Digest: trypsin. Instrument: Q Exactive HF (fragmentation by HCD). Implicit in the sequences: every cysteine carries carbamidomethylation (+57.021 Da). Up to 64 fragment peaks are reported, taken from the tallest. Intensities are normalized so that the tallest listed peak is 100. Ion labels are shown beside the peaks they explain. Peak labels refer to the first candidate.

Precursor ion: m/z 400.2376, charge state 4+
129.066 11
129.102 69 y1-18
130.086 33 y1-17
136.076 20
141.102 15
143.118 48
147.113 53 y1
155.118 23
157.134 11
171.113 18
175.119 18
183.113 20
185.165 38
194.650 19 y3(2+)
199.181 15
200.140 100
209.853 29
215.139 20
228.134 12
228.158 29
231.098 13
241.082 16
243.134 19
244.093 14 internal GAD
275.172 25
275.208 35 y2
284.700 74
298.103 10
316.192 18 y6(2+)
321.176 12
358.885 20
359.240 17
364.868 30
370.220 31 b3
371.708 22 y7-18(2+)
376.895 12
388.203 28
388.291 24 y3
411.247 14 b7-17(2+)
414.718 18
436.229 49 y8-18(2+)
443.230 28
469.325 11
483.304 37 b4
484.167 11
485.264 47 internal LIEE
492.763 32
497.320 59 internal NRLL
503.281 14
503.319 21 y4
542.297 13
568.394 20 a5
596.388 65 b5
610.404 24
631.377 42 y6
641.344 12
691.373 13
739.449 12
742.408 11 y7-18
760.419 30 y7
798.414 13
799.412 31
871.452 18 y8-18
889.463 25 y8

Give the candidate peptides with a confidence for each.
VNRLLIEEGADIKK
Certainty: 99%

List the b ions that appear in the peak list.
b3, b4 and b5.

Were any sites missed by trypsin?
The missed-cleavage count is 2, with no cut after R3 and K13.

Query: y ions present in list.
y1, y2, y3, y4, y6, y7 and y8.

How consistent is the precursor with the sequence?
The theoretical value, m/z 400.2373, yields a relative error of +0.9 ppm.